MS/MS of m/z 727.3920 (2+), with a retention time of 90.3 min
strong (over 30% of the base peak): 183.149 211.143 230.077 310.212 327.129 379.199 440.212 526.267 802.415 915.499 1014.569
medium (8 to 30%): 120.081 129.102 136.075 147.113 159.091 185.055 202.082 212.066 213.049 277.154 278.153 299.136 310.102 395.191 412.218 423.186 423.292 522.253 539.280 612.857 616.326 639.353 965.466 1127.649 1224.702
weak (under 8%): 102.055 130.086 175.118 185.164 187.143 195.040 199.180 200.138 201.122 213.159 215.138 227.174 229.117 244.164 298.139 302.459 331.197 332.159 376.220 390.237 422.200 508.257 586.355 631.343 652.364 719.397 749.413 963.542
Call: DNPLVLYLFTMK, secure
Modified residues: none
Molecular formula: C69H108N14O18S
Calculated monoisotopic mass: 1452.7687 Da
Error: +0.5 ppm
Explained intensity: 86%
Bonds covered: 10 of 11
Protein: Aldehyde dehydrogenase domain-containing protein (100113596, A0A7M7QCP6)
Residues: 514-525
Species: Nasonia vitripennis
Neutral mass: 1452.769 Da
Residues whose order the peaks leave open: D1-N2
Peak labels:
147.113,y1
278.153,y2
379.199,y3
526.267,y4
639.353,y5
802.415,y6
915.499,y7
1014.569,y8
1127.649,y9
1224.702,y10
612.857,y10++
230.077,b2
327.129,b3
440.212,b4
539.280,b5
652.364,b6
129.102,y1-H2O
130.086,y1-NH3
508.257,y4-H2O
212.066,b2-H2O
213.049,b2-NH3
310.102,b3-NH3
422.200,b4-H2O
423.186,b4-NH3
522.253,b5-NH3
202.082,a2
299.136,a3
412.218,a4
183.149,PL-CO internal
185.164,LV-CO internal
211.143,PL internal
213.159,LV internal
277.154,LY internal
310.212,PLV internal
376.220,VLY internal
390.237,LYL internal
423.292,PLVL internal
586.355,PLVLY internal
120.081,immonium F
136.075,immonium Y

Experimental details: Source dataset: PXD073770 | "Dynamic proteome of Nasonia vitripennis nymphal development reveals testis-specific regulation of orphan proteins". The origin of the sample is Nasonia vitripennis. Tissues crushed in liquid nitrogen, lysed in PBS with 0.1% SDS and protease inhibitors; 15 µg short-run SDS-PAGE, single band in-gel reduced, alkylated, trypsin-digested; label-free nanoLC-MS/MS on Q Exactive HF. Proteins were proteolysed with trypsin. Analysis was carried out on Q Exactive HF.